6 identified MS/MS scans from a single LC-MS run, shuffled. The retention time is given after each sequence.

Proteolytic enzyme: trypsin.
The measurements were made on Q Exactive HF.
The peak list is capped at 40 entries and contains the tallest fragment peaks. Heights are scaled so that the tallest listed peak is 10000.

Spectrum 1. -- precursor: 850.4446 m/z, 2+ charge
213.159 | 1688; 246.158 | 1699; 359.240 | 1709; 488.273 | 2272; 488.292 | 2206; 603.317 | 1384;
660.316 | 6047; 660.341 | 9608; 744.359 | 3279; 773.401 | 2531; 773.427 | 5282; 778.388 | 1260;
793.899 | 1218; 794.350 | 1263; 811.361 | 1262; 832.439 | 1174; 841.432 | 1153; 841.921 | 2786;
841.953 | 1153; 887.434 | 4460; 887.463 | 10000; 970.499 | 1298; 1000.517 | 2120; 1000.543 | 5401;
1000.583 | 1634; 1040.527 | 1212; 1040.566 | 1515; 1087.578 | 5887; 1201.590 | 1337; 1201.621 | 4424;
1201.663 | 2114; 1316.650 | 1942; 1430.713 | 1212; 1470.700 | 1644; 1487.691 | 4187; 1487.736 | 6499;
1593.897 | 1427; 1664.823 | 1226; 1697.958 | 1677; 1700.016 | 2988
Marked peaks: 246.158 -> y2 +AR, 359.240 -> y3 +I, 488.292 -> y4 +E, 603.317 -> y5 +D, 660.341 -> y6 +G, 773.427 -> y7 +I, 887.463 -> y8 +N, 1000.543 -> y9 +L, 1087.578 -> y10 +S, 1201.621 -> y11 +N, 1316.650 -> y12 +D, 1430.713 -> y13 +N, 1487.691 -> y14 +G, 744.359 -> y14^2+, 793.899 -> y15^2+ +V, 213.159 -> b2 +LV, 1040.527 -> b10, 1470.700 -> y14-NH3, 841.432 -> precursor-H2O^2+, 841.921 -> precursor-NH3^2+
Peptide candidates: {"LVGNDNSLNIGDEIAR": 0.99}
RT: 16.2 min

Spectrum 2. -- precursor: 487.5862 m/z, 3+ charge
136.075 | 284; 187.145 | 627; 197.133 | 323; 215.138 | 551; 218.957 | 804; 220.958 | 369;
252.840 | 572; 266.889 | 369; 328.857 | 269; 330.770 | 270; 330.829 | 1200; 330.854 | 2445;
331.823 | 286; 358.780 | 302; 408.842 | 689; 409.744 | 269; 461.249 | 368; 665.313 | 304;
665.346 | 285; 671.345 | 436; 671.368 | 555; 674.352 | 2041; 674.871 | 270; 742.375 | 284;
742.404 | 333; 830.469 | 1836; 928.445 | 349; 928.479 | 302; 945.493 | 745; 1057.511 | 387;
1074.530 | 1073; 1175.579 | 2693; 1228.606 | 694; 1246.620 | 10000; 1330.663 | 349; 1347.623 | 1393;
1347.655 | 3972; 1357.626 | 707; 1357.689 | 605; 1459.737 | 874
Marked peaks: 461.249 -> y4, 830.469 -> y8, 945.493 -> y9 +D, 1074.530 -> y10 +E, 1175.579 -> y11 +T, 1246.620 -> y12 +A, 1347.655 -> y13 +T, 215.138 -> b2 +LT, 671.368 -> y6-NH3, 742.404 -> y7-NH3, 928.445 -> y9-NH3, 1057.511 -> y10-NH3, 1228.606 -> y12-H2O, 187.145 -> a2
Peptide candidates: {"LTATEDAAARSQAR": 0.99}
RT: 7.6 min

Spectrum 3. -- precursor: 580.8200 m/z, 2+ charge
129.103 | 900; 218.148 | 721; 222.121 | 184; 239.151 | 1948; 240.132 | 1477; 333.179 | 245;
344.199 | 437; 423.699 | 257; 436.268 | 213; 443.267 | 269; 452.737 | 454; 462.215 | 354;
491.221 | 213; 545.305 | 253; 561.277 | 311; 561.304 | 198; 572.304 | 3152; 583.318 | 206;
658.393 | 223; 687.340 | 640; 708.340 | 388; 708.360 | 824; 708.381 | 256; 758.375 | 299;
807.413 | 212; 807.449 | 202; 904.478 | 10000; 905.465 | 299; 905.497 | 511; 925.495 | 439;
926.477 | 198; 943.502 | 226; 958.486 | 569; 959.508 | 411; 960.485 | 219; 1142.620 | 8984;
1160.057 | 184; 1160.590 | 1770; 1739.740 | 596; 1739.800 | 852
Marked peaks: 218.148 -> y2 +AK, 333.179 -> y3 +D, 462.215 -> y4 +E, 561.277 -> y5 +V, 708.360 -> y6 +F, 807.413 -> y7 +V, 904.478 -> y8 +P, 452.737 -> y8^2+, 943.502 -> b8, 129.103 -> y1-H2O, 239.151 -> b2-H2O, 240.132 -> b2-NH3, 583.318 -> b5-NH3, 925.495 -> b8-H2O, 926.477 -> b8-NH3, 572.304 -> precursor-NH3^2+
Peptide candidates: {"QKPVFVEDAK": 0.99}
RT: 8.6 min

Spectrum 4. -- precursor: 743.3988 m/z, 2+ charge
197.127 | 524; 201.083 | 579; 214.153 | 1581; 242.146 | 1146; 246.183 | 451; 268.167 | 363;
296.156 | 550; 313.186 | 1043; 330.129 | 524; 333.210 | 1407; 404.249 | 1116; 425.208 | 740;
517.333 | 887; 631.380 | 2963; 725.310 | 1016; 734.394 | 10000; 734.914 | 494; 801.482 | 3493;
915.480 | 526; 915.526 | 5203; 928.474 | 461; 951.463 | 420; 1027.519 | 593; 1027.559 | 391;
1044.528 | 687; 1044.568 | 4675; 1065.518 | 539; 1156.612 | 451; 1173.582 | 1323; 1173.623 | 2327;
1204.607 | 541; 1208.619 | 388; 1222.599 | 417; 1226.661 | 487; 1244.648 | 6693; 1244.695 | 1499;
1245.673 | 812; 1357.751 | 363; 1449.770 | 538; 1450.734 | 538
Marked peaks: 246.183 -> y2 +VK, 333.210 -> y3 +S, 404.249 -> y4 +A, 517.333 -> y5 +L, 631.380 -> y6 +N, 801.482 -> y8 +GI, 915.526 -> y9 +N, 1044.568 -> y10 +E, 1173.623 -> y11 +E, 1244.648 -> y12 +A, 1357.751 -> y13 +L, 242.146 -> b2 +QL, 313.186 -> b3 +A, 1027.559 -> y10-NH3, 1226.661 -> y12-H2O, 296.156 -> b3-NH3, 425.208 -> b4-NH3, 725.310 -> b7-NH3, 951.463 -> b9-H2O, 1065.518 -> b10-NH3, 1222.599 -> b12-H2O, 214.153 -> a2, 734.394 -> precursor-H2O^2+, 330.129 -> int AEE
Peptide candidates: {"QLAEENGINLASVK": 0.99}
RT: 14.8 min

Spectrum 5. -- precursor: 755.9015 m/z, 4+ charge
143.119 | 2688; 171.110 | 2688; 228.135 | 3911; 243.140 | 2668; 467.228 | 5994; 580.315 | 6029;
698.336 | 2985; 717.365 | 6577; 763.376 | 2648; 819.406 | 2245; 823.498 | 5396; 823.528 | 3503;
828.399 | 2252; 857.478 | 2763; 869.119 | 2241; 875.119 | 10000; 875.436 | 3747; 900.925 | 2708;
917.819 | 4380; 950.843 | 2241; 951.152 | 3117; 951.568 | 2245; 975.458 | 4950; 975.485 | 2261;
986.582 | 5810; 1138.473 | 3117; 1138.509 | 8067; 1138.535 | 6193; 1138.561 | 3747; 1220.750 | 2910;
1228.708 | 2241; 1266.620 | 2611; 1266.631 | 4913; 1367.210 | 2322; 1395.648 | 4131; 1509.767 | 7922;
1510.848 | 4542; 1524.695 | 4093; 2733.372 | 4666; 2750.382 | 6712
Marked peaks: 467.228 -> y3 +YER, 580.315 -> y4 +L, 717.365 -> y5 +H, 975.458 -> y7 +EE, 1138.509 -> y8 +Y, 1266.620 -> y9 +K, 1395.648 -> y10 +E, 698.336 -> y10^2+, 1524.695 -> y11 +E, 819.406 -> y12^2+ +L, 900.925 -> y13^2+ +Y, 875.119 -> y20^3+, 917.819 -> y21^3+ +Q, 950.843 -> y22^3+ +V, 171.110 -> b2 +GL, 1220.750 -> b11, 828.399 -> y6-H2O, 2733.372 -> y21-H2O, 1367.210 -> y21-H2O^2+, 143.119 -> a2, 228.135 -> int VQ
Peptide candidates: {"GLVQPTRLLLEYLEEKYEEHLYER": 0.99}
RT: 22.7 min

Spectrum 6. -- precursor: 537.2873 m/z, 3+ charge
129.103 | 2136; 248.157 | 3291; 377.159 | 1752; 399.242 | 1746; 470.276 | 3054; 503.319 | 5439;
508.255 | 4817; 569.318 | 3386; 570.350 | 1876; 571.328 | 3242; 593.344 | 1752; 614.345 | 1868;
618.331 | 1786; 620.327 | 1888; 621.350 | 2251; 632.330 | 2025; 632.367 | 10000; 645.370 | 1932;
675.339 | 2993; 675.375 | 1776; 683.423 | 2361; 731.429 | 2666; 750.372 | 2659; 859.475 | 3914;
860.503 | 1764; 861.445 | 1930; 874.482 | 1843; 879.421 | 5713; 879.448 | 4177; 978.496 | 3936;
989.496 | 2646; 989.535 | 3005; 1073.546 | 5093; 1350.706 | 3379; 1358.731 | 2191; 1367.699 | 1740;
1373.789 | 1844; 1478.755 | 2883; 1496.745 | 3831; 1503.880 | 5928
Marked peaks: 248.157 -> y2 +TK, 503.319 -> y5 +GVV, 632.367 -> y6 +E, 731.429 -> y7 +V, 989.496 -> y9 +EE, 620.327 -> y11^2+ +HI, 1367.699 -> y12 +Q, 1496.745 -> y13 +E, 508.255 -> b4, 750.372 -> b6 +IE, 879.421 -> b7 +E, 978.496 -> b8 +V, 614.345 -> y6-H2O, 1350.706 -> y12-NH3, 1478.755 -> y13-H2O
Peptide candidates: {"LEQHIEEVEGVVTK": 0.99}
RT: 13.4 min